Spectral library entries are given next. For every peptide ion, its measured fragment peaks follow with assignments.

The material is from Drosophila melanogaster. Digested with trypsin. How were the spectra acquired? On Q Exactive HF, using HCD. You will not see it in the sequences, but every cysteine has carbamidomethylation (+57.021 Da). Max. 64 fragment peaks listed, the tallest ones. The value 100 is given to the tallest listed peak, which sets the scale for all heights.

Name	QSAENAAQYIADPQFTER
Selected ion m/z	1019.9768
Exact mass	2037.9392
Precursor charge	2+
# | mass | I(rel) % | Annotation
1 | 154.231 | 2 | 
2 | 175.119 | 2 | y1
3 | 186.477 | 3 | 
4 | 186.494 | 2 | 
5 | 197.705 | 2 | 
6 | 199.073 | 2 | b2-17
7 | 201.087 | 2 | internal-AE
8 | 206.023 | 2 | 
9 | 216.099 | 3 | b2
10 | 224.103 | 2 | 
11 | 235.269 | 2 | 
12 | 287.135 | 3 | b3
13 | 315.127 | 2 | internal-AEN
14 | 381.181 | 1 | 
15 | 399.145 | 3 | b4-17
16 | 405.209 | 2 | y3
17 | 416.887 | 2 | 
18 | 419.552 | 2 | 
19 | 419.609 | 5 | 
20 | 473.191 | 2 | 
21 | 513.197 | 3 | b5-17
22 | 525.232 | 2 | 
23 | 545.256 | 2 | 
24 | 552.275 | 2 | y4
25 | 567.211 | 2 | 
26 | 573.269 | 2 | 
27 | 583.252 | 2 | b6-18
28 | 584.231 | 19 | b6-17
29 | 655.273 | 4 | b7-17
30 | 759.238 | 2 | 
31 | 777.267 | 2 | 
32 | 777.389 | 100 | y6
33 | 892.415 | 9 | y7
34 | 923.412 | 2 | 
35 | 946.397 | 6 | b9-17
36 | 963.440 | 15 | y8
37 | 986.951 | 8 | 
38 | 1010.982 | 6 | precursor-18(2+)
39 | 1076.532 | 15 | y9
40 | 1239.606 | 18 | y10
41 | 1244.539 | 2 | b12-18
42 | 1349.647 | 2 | y11-18
43 | 1367.655 | 10 | y11
44 | 1438.684 | 15 | y12
45 | 1509.734 | 6 | y13
46 | 1623.761 | 3 | y14
47 | 1678.404 | 8 | 
48 | 1848.231 | 2 | 
//
Confidence in the match: 99%

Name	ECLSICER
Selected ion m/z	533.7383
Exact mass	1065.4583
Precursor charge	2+
# | mass | I(rel) % | Annotation
1 | 84.045 | 14 | E-18 immonium
2 | 84.082 | 4 | 
3 | 86.097 | 67 | L/I immonium
4 | 102.056 | 13 | a1
5 | 126.239 | 2 | 
6 | 129.066 | 55 | 
7 | 129.103 | 13 | 
8 | 130.087 | 2 | 
9 | 133.044 | 6 | C(cam) immonium
10 | 147.077 | 14 | 
11 | 147.114 | 8 | 
12 | 158.093 | 2 | y1-17
13 | 173.093 | 12 | 
14 | 173.129 | 9 | internal-LS-28
15 | 175.120 | 22 | y1
16 | 181.061 | 6 | 
17 | 196.145 | 6 | 
18 | 197.129 | 9 | 
19 | 199.071 | 3 | 
20 | 201.124 | 7 | internal-LS
21 | 214.156 | 5 | 
22 | 227.050 | 2 | 
23 | 239.097 | 2 | 
24 | 244.075 | 25 | 
25 | 246.128 | 11 | 
26 | 255.044 | 2 | 
27 | 258.146 | 6 | 
28 | 262.086 | 7 | a2
29 | 266.151 | 2 | 
30 | 272.070 | 56 | b2-18
31 | 273.050 | 2 | 
32 | 276.156 | 7 | 
33 | 286.177 | 5 | 
34 | 290.081 | 24 | b2
35 | 294.145 | 5 | 
36 | 302.770 | 2 | 
37 | 304.163 | 6 | y2
38 | 312.157 | 3 | 
39 | 353.220 | 2 | 
40 | 357.161 | 5 | 
41 | 361.154 | 2 | internal-CLS
42 | 385.155 | 6 | b3-18
43 | 418.781 | 2 | 
44 | 418.839 | 3 | 
45 | 447.164 | 11 | y3-17
46 | 454.176 | 8 | 
47 | 464.193 | 45 | y3
48 | 472.188 | 6 | b4-18
49 | 495.252 | 2 | 
50 | 524.751 | 4 | 
51 | 554.244 | 6 | 
52 | 573.304 | 2 | 
53 | 577.278 | 40 | y4
54 | 611.307 | 2 | 
55 | 646.297 | 3 | y5-18
56 | 664.180 | 3 | 
57 | 664.310 | 100 | y5
58 | 666.306 | 2 | 
59 | 669.272 | 9 | 
60 | 759.390 | 5 | y6-18
61 | 773.349 | 2 | 
62 | 777.394 | 65 | y6
63 | 777.555 | 3 | 
64 | 825.364 | 6 | 
//
Confidence in the match: 99%

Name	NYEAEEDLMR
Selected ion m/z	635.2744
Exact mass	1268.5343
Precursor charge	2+
# | mass | I(rel) % | Annotation
1 | 88.040 | 5 | D immonium
2 | 102.055 | 5 | E immonium
3 | 102.092 | 2 | 
4 | 110.071 | 6 | 
5 | 119.423 | 2 | 
6 | 120.071 | 3 | 
7 | 120.081 | 100 | 
8 | 129.103 | 21 | 
9 | 130.087 | 2 | 
10 | 136.076 | 27 | Y immonium
11 | 146.061 | 3 | 
12 | 147.113 | 8 | 
13 | 154.242 | 2 | 
14 | 155.081 | 2 | 
15 | 175.120 | 14 | y1
16 | 191.080 | 2 | 
17 | 201.123 | 2 | 
18 | 215.139 | 2 | 
19 | 223.157 | 2 | 
20 | 226.155 | 27 | 
21 | 229.118 | 2 | 
22 | 233.094 | 8 | 
23 | 233.165 | 59 | 
24 | 242.077 | 2 | 
25 | 243.134 | 2 | 
26 | 244.165 | 2 | 
27 | 250.119 | 44 | a2
28 | 251.098 | 2 | 
29 | 251.150 | 3 | 
30 | 261.087 | 8 | b2-17
31 | 261.160 | 10 | 
32 | 262.153 | 2 | 
33 | 265.120 | 2 | 
34 | 275.209 | 2 | 
35 | 278.114 | 11 | b2
36 | 293.113 | 3 | 
37 | 306.160 | 2 | y2
38 | 354.252 | 2 | 
39 | 372.118 | 2 | 
40 | 372.261 | 33 | 
41 | 374.121 | 2 | internal-EED
42 | 376.188 | 2 | 
43 | 407.155 | 8 | b3
44 | 419.244 | 10 | y3
45 | 423.894 | 2 | 
46 | 423.956 | 3 | 
47 | 483.292 | 6 | 
48 | 501.306 | 5 | 
49 | 534.269 | 3 | y4
50 | 630.347 | 2 | 
51 | 663.313 | 10 | y5
52 | 760.901 | 2 | 
53 | 774.346 | 2 | y6-18
54 | 777.415 | 10 | 
55 | 792.351 | 13 | y6
56 | 863.396 | 29 | y7
57 | 892.438 | 8 | 
58 | 974.423 | 8 | y8-18
59 | 992.440 | 30 | y8
60 | 1007.471 | 29 | 
61 | 1017.573 | 2 | 
62 | 1120.545 | 5 | 
63 | 1165.488 | 6 | 
64 | 1166.471 | 2 | 
//
Confidence in the match: 99%

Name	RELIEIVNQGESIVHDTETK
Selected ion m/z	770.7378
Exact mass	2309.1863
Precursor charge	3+
# | mass | I(rel) % | Annotation
1 | 166.061 | 15 | 
2 | 175.119 | 12 | 
3 | 187.144 | 6 | 
4 | 199.180 | 16 | internal-LI-28
5 | 201.123 | 13 | internal-SI
6 | 215.139 | 7 | internal-EL-28
7 | 218.761 | 82 | 
8 | 223.155 | 6 | 
9 | 226.118 | 11 | 
10 | 227.176 | 15 | internal-LI
11 | 234.123 | 17 | 
12 | 240.134 | 7 | 
13 | 243.108 | 16 | internal-NQ
14 | 243.133 | 8 | internal-EL
15 | 248.161 | 29 | y2
16 | 251.150 | 37 | 
17 | 253.094 | 7 | internal-HD
18 | 311.170 | 8 | 
19 | 413.225 | 13 | 
20 | 421.876 | 8 | 
21 | 478.249 | 13 | y4
22 | 512.315 | 14 | b4
23 | 576.819 | 6 | b10(2+)
24 | 593.279 | 19 | y5
25 | 641.362 | 88 | b5
26 | 657.300 | 6 | 
27 | 663.311 | 6 | y12-18(2+)
28 | 712.333 | 11 | y6-18
29 | 726.452 | 6 | a6
30 | 730.337 | 65 | y6
31 | 754.447 | 100 | b6
32 | 765.065 | 14 | precursor-17(3+)
33 | 776.397 | 25 | 
34 | 786.867 | 7 | 
35 | 825.514 | 18 | a7
36 | 829.402 | 33 | y7
37 | 837.455 | 6 | 
38 | 851.893 | 7 | 
39 | 853.515 | 75 | b7
40 | 901.367 | 14 | 
41 | 908.442 | 6 | 
42 | 923.464 | 30 | 
43 | 942.483 | 15 | y8
44 | 967.562 | 33 | b8
45 | 968.553 | 15 | 
46 | 988.391 | 6 | 
47 | 1022.533 | 12 | 
48 | 1029.521 | 32 | y9
49 | 1032.022 | 7 | b18(2+)
50 | 1065.557 | 14 | 
51 | 1075.429 | 43 | 
52 | 1095.615 | 14 | b9
53 | 1105.556 | 6 | 
54 | 1123.567 | 13 | 
55 | 1158.556 | 12 | y10
56 | 1160.717 | 34 | 
57 | 1188.505 | 13 | 
58 | 1215.583 | 53 | y11
59 | 1289.553 | 13 | 
60 | 1290.684 | 67 | 
61 | 1350.679 | 6 | b12-18
62 | 1457.684 | 19 | y13
63 | 1580.845 | 8 | b14
64 | 1687.425 | 15 | 
//
Confidence in the match: 99%

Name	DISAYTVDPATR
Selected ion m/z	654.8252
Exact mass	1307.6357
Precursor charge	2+
# | mass | I(rel) % | Annotation
1 | 101.071 | 2 | 
2 | 102.055 | 3 | 
3 | 110.072 | 23 | 
4 | 120.081 | 8 | 
5 | 129.102 | 11 | 
6 | 130.086 | 7 | 
7 | 131.081 | 3 | internal-SA-28
8 | 133.060 | 3 | 
9 | 136.076 | 46 | Y immonium
10 | 147.113 | 11 | 
11 | 157.134 | 3 | 
12 | 159.077 | 4 | internal-SA
13 | 173.128 | 2 | 
14 | 175.118 | 12 | y1
15 | 187.108 | 8 | 
16 | 192.102 | 3 | 
17 | 199.180 | 3 | 
18 | 201.123 | 75 | a2
19 | 204.135 | 3 | 
20 | 215.139 | 2 | 
21 | 220.435 | 10 | 
22 | 220.461 | 17 | 
23 | 221.091 | 3 | 
24 | 221.128 | 10 | 
25 | 226.117 | 3 | 
26 | 229.119 | 26 | b2
27 | 234.145 | 3 | 
28 | 237.123 | 21 | internal-YT-28
29 | 244.093 | 7 | 
30 | 247.108 | 7 | internal-YT-18
31 | 249.123 | 2 | 
32 | 260.197 | 2 | 
33 | 265.118 | 7 | internal-YT
34 | 282.145 | 3 | 
35 | 284.121 | 3 | internal-DPA
36 | 298.100 | 2 | 
37 | 298.139 | 24 | b3-18
38 | 316.150 | 9 | b3
39 | 319.164 | 8 | 
40 | 340.148 | 3 | 
41 | 341.149 | 4 | 
42 | 369.177 | 16 | b4-18
43 | 387.186 | 3 | b4
44 | 427.229 | 3 | y4-17
45 | 444.185 | 3 | 
46 | 444.256 | 100 | y4
47 | 489.245 | 3 | 
48 | 559.285 | 9 | y5
49 | 657.354 | 3 | 
50 | 658.353 | 14 | y6
51 | 723.366 | 10 | 
52 | 724.367 | 15 | 
53 | 759.402 | 40 | y7
54 | 878.396 | 3 | 
55 | 879.434 | 4 | 
56 | 880.452 | 4 | 
57 | 903.428 | 4 | 
58 | 904.455 | 3 | y8-18
59 | 922.461 | 29 | y8
60 | 993.498 | 10 | y9
61 | 1043.510 | 12 | 
62 | 1062.465 | 2 | 
63 | 1063.507 | 2 | y10-17
64 | 1080.528 | 18 | y10
//
Confidence in the match: 99%